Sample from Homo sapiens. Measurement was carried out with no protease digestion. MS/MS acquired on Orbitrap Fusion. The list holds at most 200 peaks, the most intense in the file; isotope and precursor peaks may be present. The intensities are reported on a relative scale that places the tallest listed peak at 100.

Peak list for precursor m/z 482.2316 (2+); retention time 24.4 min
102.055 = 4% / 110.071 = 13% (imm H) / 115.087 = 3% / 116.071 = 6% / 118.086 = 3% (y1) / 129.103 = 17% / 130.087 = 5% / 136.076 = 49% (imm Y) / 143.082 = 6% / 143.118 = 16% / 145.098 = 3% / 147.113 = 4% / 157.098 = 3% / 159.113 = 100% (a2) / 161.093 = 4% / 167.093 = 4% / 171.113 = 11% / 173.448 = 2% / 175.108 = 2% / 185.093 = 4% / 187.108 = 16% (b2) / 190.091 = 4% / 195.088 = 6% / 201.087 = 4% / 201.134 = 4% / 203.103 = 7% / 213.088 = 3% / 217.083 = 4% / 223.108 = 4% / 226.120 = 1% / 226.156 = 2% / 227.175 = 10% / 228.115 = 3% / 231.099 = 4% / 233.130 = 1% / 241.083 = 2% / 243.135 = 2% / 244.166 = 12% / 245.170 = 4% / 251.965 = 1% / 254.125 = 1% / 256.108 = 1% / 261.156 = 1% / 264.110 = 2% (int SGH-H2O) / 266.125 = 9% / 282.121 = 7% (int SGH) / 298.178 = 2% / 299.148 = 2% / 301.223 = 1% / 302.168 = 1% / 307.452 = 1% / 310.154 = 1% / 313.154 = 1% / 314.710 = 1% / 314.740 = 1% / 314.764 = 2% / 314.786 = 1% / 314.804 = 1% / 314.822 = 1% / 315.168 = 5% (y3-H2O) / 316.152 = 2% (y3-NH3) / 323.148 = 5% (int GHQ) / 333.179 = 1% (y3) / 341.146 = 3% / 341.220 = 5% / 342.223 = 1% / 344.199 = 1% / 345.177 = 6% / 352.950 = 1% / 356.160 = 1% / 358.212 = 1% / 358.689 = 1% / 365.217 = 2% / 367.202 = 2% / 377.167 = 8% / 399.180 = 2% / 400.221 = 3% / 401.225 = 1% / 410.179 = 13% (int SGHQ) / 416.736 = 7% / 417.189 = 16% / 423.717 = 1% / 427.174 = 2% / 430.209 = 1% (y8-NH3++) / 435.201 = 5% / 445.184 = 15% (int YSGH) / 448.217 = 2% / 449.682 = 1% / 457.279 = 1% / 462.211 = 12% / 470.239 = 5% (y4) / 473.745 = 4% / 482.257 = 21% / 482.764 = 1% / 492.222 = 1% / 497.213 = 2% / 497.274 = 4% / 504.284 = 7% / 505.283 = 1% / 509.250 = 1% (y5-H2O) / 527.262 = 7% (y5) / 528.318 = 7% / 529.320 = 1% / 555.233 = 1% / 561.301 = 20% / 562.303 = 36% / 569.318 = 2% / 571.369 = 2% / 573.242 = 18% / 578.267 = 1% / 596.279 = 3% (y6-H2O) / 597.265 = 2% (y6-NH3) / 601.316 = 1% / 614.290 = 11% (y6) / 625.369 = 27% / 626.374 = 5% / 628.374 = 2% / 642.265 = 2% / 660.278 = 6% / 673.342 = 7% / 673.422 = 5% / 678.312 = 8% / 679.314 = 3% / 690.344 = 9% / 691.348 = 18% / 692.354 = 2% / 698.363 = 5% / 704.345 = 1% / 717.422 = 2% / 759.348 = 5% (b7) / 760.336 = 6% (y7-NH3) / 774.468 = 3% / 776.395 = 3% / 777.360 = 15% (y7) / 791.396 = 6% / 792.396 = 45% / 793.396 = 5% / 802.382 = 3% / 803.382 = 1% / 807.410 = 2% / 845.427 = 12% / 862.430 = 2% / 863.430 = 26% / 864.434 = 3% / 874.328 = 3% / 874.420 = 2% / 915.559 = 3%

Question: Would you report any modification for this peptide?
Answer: No, there is none to report.

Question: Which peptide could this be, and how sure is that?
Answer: SVYSGHQSV
Assignment confidence: confident, 99%
Not ruled out: none

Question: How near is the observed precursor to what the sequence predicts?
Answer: The theoretical m/z is 482.2302, which gives an error of +3.0 ppm.

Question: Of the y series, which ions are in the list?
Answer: y1, y3, y4, y5, y6 and y7.

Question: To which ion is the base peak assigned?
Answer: You are looking at a2 at m/z 159.113, which corresponds to the first 2 residues (SV), charge 1+, minus CO.